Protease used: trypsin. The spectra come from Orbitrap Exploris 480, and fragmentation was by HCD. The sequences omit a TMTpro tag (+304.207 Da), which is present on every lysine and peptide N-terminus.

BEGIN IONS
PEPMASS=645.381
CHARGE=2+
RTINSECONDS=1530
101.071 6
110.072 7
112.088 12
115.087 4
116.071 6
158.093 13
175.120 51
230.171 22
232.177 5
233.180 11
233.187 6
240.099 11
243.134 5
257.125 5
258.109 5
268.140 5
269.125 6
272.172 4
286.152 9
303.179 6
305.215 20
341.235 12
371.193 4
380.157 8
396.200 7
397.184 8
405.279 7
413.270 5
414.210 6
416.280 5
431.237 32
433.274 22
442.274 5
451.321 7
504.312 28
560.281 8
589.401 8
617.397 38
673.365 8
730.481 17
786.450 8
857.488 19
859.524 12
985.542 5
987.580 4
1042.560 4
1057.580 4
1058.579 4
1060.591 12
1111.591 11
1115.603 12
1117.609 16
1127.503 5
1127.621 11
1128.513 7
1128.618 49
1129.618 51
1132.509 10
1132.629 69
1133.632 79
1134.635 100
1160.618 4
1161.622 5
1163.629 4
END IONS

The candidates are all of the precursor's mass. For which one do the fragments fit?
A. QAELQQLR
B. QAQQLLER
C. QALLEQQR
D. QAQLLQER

Pick C, QALLEQQR. Looking at matched b and y ions, we get 5 for A, 5 for B, 13 for C and 5 for D.

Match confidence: 0.99
Assignments: y1 (175.12), y2 (303.18), y3 (431.24), y4 (560.28), y5 (673.37), y6 (786.45), y7 (857.49), b1 (433.27), b2 (504.31), b3 (617.40), b4 (730.48), b5 (859.52), b6 (987.58), y1-17 (158.09), y2-17 (286.15), y3-17 (414.21), a1 (405.28), a3 (589.40), internal LEQ (371.19), imm(Q) (101.07), imm(R-17) (112.09), cleaved tag (305.22)